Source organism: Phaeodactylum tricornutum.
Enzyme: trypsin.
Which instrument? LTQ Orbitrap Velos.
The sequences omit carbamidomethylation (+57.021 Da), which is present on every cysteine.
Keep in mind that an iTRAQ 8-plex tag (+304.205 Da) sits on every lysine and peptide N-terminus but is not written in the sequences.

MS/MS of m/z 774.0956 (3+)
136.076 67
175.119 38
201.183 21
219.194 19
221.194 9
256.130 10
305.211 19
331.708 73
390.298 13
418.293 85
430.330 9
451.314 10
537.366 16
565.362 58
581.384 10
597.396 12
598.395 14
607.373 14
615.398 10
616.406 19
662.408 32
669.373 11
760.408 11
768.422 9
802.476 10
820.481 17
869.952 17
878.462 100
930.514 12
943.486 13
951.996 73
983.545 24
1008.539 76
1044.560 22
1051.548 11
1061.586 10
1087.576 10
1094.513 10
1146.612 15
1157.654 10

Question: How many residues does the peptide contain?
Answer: Number of residues: 17.

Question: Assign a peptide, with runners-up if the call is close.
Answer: LFPGTYYLNGIDALFRR
ID confidence: 99%
Competing matches: none close

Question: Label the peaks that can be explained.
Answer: imm Y at 136.076; y1 at 175.119; int(PGT) at 256.130; cleaved tag at 305.211; y5(2+) at 331.708; a1 at 390.298; b1 at 418.293; a2 at 537.366; b2 at 565.362; b3 at 662.408; y11(2+) at 669.373; y6-NH3 at 760.408; precursor-NH3(3+) at 768.422; b5-H2O at 802.476; b5 at 820.481; y15-NH3(2+) at 869.952; y15(2+) at 878.462; y8-NH3 at 930.514; y16-NH3(2+) at 943.486; y16(2+) at 951.996; b6 at 983.545; y9-NH3 at 1044.560; y9 at 1061.586; b7 at 1146.612; y10-NH3 at 1157.654